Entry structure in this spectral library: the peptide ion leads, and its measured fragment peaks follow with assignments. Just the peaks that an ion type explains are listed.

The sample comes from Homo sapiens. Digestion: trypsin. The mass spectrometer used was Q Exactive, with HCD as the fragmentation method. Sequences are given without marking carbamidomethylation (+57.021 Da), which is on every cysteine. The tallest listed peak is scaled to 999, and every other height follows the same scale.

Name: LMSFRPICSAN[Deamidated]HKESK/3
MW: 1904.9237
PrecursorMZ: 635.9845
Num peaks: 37
129.10 258 y1-H2O
130.09 65 y1-NH3
147.11 105 y1
207.11 36 internal SF-CO
216.13 39 y2-H2O
217.14 890 a2
234.15 239 y2
235.11 37 internal SF
245.13 171 b2
266.16 83 internal HK
314.67 82 y5++
345.18 135 y3-H2O
363.19 159 y3
391.21 97 internal SFR
395.20 44 internal HKE
473.27 35 y4-H2O
491.28 131 y4
522.25 42 internal MSFR
598.29 39 y15+++
610.33 57 y5-H2O
628.34 294 y5
629.98 48 precursor-H2O+++
630.31 74 precursor-NH3+++
708.34 37 b12++
743.37 78 y6
787.89 98 y13++
814.40 73 y7
822.40 240 y14-H2O++
827.90 44 b14-H2O++
831.41 999 y14++
836.90 54 b14++
887.92 146 y15-H2O++
896.93 545 y15++
901.44 86 y8
1061.47 40 y9
1271.60 78 y11
1278.60 102 b11
Conf.: confident

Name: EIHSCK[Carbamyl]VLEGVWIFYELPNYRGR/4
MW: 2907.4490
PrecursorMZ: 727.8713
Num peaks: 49
136.08 76 immonium Y
159.09 479 immonium W
175.12 50 y1
213.16 43 internal VL
215.14 92 a2
232.14 46 y2
243.13 112 b2
283.15 72 internal FY-CO
300.16 98 internal LEG
311.14 54 internal FY
343.18 58 internal GVW
380.19 71 b3
381.70 71 y6++
391.17 45 b6-NH3++
399.68 53 b6++
438.25 179 y7++
440.18 43 internal FYE
449.22 80 b7++
467.23 41 b4
502.77 76 y8++
553.26 51 internal IFYE
584.30 327 y9++
598.79 52 b10++
609.24 44 b5-H2O
627.26 59 b5
657.83 999 y10++
714.37 558 y11++
745.37 169 y6-NH3
762.40 122 y6
781.33 133 b6-NH3
798.35 134 b6
807.42 820 y12++
856.95 102 y13++
875.48 53 y7
879.42 44 b7-H2O
880.40 136 b7-NH3
885.46 557 y14++
897.42 259 b7
940.98 65 y15-H2O++
949.98 390 y15++
987.51 44 y8-NH3
993.48 43 b8-NH3
1006.52 230 y16++
1010.51 83 b8
1150.56 53 y9-NH3
1179.55 47 b10-NH3
1196.58 106 b10
1295.64 74 b11
1297.63 90 y10-NH3
Conf.: fairly confident

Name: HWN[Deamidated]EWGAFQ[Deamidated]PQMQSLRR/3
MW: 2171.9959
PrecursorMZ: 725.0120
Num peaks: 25
159.09 595 immonium W
173.13 103 internal SL-CO
175.12 516 y1
201.12 109 internal SL
226.12 67 internal PQ
296.15 659 a2
324.15 636 b2
439.17 55 b3
508.28 314 y8++
646.34 84 y10++
681.85 65 y11++
710.37 232 y12++
719.33 59 precursor-NH3+++
773.40 57 y6-NH3
803.41 321 y13++
858.92 65 y14-H2O++
867.93 426 y14++
882.36 72 b7
916.44 68 y15-H2O++
916.92 123 y15-NH3++
925.44 999 y15++
998.52 154 y8-NH3
1015.56 89 y8
1018.48 608 y16++
1158.47 58 b9
Conf.: confident